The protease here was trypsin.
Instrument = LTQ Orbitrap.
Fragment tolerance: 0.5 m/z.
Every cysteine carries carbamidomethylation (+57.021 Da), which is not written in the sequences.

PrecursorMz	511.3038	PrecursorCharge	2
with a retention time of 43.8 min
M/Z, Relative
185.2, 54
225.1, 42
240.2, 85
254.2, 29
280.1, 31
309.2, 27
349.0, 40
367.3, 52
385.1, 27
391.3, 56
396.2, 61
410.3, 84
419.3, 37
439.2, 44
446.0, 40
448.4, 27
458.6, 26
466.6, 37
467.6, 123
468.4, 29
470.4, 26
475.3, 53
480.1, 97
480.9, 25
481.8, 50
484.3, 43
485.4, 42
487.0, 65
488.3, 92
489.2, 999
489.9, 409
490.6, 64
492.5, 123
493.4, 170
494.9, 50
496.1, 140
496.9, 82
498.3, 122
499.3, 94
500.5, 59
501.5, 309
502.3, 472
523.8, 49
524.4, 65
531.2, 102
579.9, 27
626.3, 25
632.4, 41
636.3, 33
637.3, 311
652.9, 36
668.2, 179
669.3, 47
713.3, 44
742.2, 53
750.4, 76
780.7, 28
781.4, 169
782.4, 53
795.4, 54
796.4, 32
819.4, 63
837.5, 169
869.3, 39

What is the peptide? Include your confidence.
SPSLLQSGVK[+6.0201] (99%)

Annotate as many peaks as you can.
185.2: b2, 254.2: b3-18, 309.2: y3, 367.3: b4-18, 385.1: b4, 396.2: y4, 410.3: y8-18^2+, 480.1: b5-18, 480.9: b5-18 isotope, 498.3: b5, 502.3: prec-18^2+, 524.4: y5, 626.3: b6, 637.3: y6, 713.3: b7, 750.4: y7, 819.4: y8-18, 837.5: y8, 869.3: b9

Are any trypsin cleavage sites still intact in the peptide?
No missed cleavages.